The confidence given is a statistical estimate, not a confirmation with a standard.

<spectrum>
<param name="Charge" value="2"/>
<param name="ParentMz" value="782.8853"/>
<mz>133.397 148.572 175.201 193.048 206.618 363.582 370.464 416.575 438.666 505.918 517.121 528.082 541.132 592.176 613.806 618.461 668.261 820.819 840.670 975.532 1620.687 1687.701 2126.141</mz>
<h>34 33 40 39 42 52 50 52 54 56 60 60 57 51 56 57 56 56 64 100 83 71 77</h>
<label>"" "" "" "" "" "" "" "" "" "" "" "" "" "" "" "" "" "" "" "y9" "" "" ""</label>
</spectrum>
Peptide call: WDSGSGVSLPADFVK (confidence 60%); else something else (confidence 40%)
Precursor neutral mass: 1563.756 Da

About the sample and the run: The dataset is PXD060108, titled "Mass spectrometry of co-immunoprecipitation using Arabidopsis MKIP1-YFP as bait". Organism(s): Arabidopsis thaliana. Sample details: strain: Col-0; extract: anti-YFP co-immunoprecipitate. The enzyme used for digestion was trypsin. Instrument: Q Exactive. Peaks come from MaxQuant's processed lists, in which most multiply charged fragments are given as 1+.